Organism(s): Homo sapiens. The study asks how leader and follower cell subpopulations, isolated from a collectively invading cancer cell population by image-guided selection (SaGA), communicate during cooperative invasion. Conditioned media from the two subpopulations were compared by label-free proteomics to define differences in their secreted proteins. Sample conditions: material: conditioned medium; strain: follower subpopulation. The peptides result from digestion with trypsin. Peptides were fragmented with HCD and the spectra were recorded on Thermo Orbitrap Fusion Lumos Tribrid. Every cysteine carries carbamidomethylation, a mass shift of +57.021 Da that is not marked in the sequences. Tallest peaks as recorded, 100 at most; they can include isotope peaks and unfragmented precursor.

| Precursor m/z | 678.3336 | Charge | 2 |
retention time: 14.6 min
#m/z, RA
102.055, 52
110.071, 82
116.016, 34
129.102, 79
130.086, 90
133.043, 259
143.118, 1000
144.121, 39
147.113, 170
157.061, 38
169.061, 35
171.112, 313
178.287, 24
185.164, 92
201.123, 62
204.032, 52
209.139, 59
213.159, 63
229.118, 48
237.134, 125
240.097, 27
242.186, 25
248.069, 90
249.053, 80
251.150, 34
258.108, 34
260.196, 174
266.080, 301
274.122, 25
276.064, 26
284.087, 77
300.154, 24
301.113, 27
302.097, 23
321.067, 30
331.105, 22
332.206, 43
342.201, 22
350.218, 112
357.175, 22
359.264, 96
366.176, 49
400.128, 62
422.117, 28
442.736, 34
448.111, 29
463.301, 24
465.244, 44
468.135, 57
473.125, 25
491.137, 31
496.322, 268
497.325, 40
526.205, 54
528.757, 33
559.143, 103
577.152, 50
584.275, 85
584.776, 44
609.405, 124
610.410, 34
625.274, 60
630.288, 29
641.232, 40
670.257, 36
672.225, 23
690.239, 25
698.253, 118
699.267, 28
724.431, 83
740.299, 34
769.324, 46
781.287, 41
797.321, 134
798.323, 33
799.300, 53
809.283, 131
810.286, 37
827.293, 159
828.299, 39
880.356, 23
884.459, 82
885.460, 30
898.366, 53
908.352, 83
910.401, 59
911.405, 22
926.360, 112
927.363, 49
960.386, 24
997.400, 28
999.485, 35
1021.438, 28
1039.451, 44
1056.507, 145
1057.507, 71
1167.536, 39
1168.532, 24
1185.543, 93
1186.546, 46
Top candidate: AVEGDCDIHVLK (99%)
Chemical formula: C57H94N16O20S; Monoisotopic mass: 1354.6551 Da; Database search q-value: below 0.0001; From protein: Alpha-2-HS-glycoprotein (AHSG, P12763); Taxon: Bos taurus
What each peak is: y1 at 147.113; y2 at 260.196; y3 at 359.264; y4 at 496.322; y5 at 609.405; y6 at 724.431; y7 at 884.459; y7++ at 442.736; y8 at 999.485; y9 at 1056.507; y9++ at 528.757; y10 at 1185.543; b2 at 171.112; b3 at 300.154; b4 at 357.175; b9 at 997.400; y1-H2O at 129.102; y1-NH3 at 130.086; y2-H2O at 242.186; y10-H2O at 1167.536; y10-H2O++ at 584.275; a2 at 143.118; int(VL-CO) at 185.164; int(VE-CO) at 201.123; int(HV-CO) at 209.139; int(VL) at 213.159; int(VE) at 229.118; int(HV) at 237.134; int(DC-CO) at 248.069; int(IH) at 251.150; int(DC) at 276.064; int(EGD-H2O) at 284.087; int(EGD) at 302.097; int(IHV) at 350.218; int(DIH) at 366.176; int(GDCD) at 448.111; int(IHVL) at 463.301; int(DIHV) at 465.244; int(CDIH) at 526.205; immonium E at 102.055; immonium H at 110.071; immonium C(cam) at 133.043; a2 13C at 144.121; y4 13C at 497.325; y10-H2O++ 13C at 584.776; y5 13C at 610.410; y7 13C at 885.460; y9 13C at 1057.507; y10-H2O 13C at 1168.532; y10 13C at 1186.546